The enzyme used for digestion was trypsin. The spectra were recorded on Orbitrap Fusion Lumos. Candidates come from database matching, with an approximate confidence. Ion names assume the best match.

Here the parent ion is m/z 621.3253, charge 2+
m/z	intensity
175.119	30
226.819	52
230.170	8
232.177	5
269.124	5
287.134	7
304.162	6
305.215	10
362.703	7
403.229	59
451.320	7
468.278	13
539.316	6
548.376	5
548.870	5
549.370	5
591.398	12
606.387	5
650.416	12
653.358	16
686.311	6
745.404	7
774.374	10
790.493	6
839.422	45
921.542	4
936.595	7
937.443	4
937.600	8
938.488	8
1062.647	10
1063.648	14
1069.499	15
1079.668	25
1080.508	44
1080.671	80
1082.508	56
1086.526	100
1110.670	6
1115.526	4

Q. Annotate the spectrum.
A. 175.12 [y1 +R], 304.16 [y2 +E], 403.23 [y3 +V], 774.37 [y7], 468.28 [b1 +(+304.21)-Y], 539.32 [b2 +A], 653.36 [b3 +N], 839.42 [b5 +AD], 938.49 [b6 +V], 287.13 [y2-NH3], 686.31 [y6-NH3], 305.22 [cleaved tag]

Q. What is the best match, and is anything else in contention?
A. {"(+304.21)-YANADVER": "99%"}

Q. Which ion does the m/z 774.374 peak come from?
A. The m/z 774.374 peak is y7, meaning the last 7 residues (ANADVER), charge 1+.

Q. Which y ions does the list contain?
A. y1, y2, y3 and y7.